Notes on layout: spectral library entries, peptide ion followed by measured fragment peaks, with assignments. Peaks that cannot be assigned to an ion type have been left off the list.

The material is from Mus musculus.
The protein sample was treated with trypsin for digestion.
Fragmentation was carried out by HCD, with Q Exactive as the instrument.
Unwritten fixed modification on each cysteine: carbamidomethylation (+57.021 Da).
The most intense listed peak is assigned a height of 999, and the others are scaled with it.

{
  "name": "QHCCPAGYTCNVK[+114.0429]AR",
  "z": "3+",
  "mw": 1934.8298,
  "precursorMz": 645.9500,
  "mz": [136.076, 175.119, 246.156, 248.114, 249.099, 275.081, 409.130, 426.159, 431.224, 488.294, 568.176, 569.159, 586.189, 587.365, 684.387, 701.405, 736.268, 737.252, 793.288, 794.277, 811.300, 844.418, 861.437, 957.339, 962.481, 974.363, 1182.574],
  "y": [999, 95, 399, 97, 276, 96, 79, 91, 104, 703, 234, 371, 313, 459, 93, 784, 81, 114, 241, 350, 298, 96, 945, 106, 691, 249, 147],
  "ann": ["immonium Y", "y1", "y2", "b2-H2O", "b2-NH3", "int(CN)", "b3-NH3", "b3", "y6 2+", "y3", "b4-H2O", "b4-NH3", "b4", "y4", "y5-NH3", "y5", "b6-H2O", "b6-NH3", "b7-H2O", "b7-NH3", "b7", "y6-NH3", "y6", "b8-NH3", "y7", "b8", "y9"]
}
Probability correct: 99%

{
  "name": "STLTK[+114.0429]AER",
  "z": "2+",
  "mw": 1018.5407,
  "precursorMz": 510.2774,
  "mz": [74.061, 86.097, 112.087, 161.092, 171.076, 175.119, 187.144, 189.087, 215.139, 284.161, 304.162, 359.695, 375.198, 407.232, 415.227, 416.237, 457.756, 501.274, 617.335, 700.369, 718.384, 813.458, 831.468],
  "y": [41, 999, 138, 452, 151, 354, 173, 487, 121, 258, 168, 144, 290, 109, 37, 202, 52, 47, 506, 42, 844, 34, 601],
  "ann": ["immonium T", "immonium L/I", "immonium R-NH3", "a2", "b2-H2O", "y1", "int(TL-CO)", "b2", "int(TL)", "b3-H2O", "y2", "y5 2+", "y3", "y6-H2O 2+", "int(TK[+114.0429]A)", "y6 2+", "y7-H2O 2+", "precursor-H2O 2+", "y4", "y5-H2O", "y5", "y6-H2O", "y6"]
}
Probability correct: 99%

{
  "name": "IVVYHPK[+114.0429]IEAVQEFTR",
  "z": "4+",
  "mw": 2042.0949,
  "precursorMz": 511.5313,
  "mz": [143.118, 158.092, 171.113, 171.149, 175.119, 185.165, 199.144, 212.121, 213.160, 259.140, 276.167, 301.130, 331.666, 400.196, 423.235, 534.265, 552.277, 612.353, 653.364, 662.325, 663.311, 680.336, 716.385, 779.403],
  "y": [380, 52, 111, 131, 457, 878, 84, 40, 491, 133, 208, 48, 232, 226, 512, 115, 999, 42, 192, 86, 501, 811, 95, 102],
  "ann": ["int(AV-CO)", "y1-NH3", "int(AV)", "int(VV-CO)", "y1", "a2", "int(VV)", "y3 2+", "b2", "y2-NH3", "y2", "int(YH)", "y5-H2O 2+", "int(VYH)", "y3", "y4-H2O", "y4", "b5", "int(PK[+114.0429]IEA)", "y5-H2O", "y5-NH3", "y5", "y11 2+", "y6"]
}
Probability correct: 99%

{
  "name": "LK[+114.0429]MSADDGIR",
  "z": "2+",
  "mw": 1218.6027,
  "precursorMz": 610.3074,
  "mz": [86.097, 112.087, 175.119, 345.224, 356.228, 374.188, 460.251, 487.269, 553.767, 646.315, 733.345, 864.385, 1106.517],
  "y": [221, 25, 165, 232, 81, 34, 87, 92, 159, 41, 418, 999, 27],
  "ann": ["immonium L/I", "immonium R-NH3", "y1", "y3", "b2", "int(K[+114.0429]M)", "y4", "b3", "y9 2+", "y6", "y7", "y8", "y9"]
}
Probability correct: 99%

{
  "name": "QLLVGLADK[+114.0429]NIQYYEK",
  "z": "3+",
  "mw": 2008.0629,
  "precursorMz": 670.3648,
  "mz": [143.118, 147.113, 171.113, 214.155, 224.139, 227.175, 242.149, 258.145, 270.181, 276.155, 338.208, 355.233, 439.219, 493.312, 494.300, 602.284, 606.399, 657.820, 713.316, 730.340, 749.879, 778.390, 827.922, 843.425, 957.466, 1385.677],
  "y": [179, 686, 165, 960, 502, 120, 589, 185, 130, 610, 440, 265, 711, 222, 180, 999, 256, 168, 432, 817, 210, 460, 186, 693, 673, 205],
  "ann": ["int(GL-CO)", "y1", "int(GL)", "a2", "b2-H2O", "int(LL)", "b2", "y2-H2O", "int(LVG)", "y2", "b3-NH3", "b3", "y3", "b5-H2O", "b5-NH3", "y4", "b6-H2O", "y9 2+", "y5-NH3", "y5", "y11 2+", "y12 2+", "y13 2+", "y6", "y7", "y10"]
}
Probability correct: 99%

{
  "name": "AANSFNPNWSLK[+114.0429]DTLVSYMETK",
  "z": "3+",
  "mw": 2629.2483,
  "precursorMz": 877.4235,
  "mz": [202.081, 212.103, 248.161, 257.123, 344.157, 377.205, 508.246, 758.337, 857.406, 970.491, 1013.492, 1071.532, 1186.558, 1187.584, 1428.704, 1541.795],
  "y": [102, 169, 158, 171, 112, 145, 175, 999, 853, 195, 654, 483, 462, 145, 173, 137],
  "ann": ["int(NS)", "int(NP)", "y2", "b3", "b4", "y3", "y4", "y6", "y7", "y8", "y16 2+", "y9", "y10", "y19 2+", "y11", "y12"]
}
Probability correct: 99%